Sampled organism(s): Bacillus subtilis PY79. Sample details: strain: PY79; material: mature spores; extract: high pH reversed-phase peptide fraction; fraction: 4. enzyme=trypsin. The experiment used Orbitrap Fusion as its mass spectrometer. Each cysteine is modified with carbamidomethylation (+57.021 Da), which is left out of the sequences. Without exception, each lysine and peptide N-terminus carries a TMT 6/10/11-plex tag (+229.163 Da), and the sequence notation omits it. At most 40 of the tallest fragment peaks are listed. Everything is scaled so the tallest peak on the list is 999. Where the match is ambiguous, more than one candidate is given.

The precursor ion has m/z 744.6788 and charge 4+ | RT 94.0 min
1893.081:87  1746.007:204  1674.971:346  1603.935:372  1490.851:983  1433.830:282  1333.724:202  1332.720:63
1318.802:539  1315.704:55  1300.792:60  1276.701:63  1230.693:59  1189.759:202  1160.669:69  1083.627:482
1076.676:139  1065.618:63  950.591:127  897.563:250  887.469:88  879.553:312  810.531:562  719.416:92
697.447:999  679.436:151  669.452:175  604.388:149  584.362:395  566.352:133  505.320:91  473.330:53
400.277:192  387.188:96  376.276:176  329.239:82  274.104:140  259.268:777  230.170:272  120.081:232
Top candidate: VAPSILSADFAALGN(+0.98)EIKDVEK
Certainty: 98%
Alternative assignments: n/a
Theoretical neutral mass: 2974.6835 Da
Bond coverage: 19 of 21
Protein: Ribulose-phosphate 3-epimerase (rpe, O34557)
Protein positions: 4-25
Neutral mass: 2974.686 Da
Order taken from the database: P3-S4, A8-D9
Peak identities: immonium F (120.081); tag ion (230.170); internal-SAD (274.104); b1 (329.239); y1 (376.276); internal-LSAD (387.188); b2 (400.277); y2 (505.320); b4-H2O (566.352); b4 (584.362); y3 (604.388); a5 (669.452); b5-H2O (679.436); b5 (697.447); y4 (719.416); b6 (810.531); b7-H2O (879.553); b7 (897.563); b8-H2O (950.591); b9-H2O (1065.618); y5 (1076.676); b9 (1083.627); y6 (1189.759); b10 (1230.693); y7-H2O (1300.792); y7 (1318.802); y8 (1433.830); y9 (1490.851); y10 (1603.935); y11 (1674.971); y12 (1746.007); y13 (1893.081)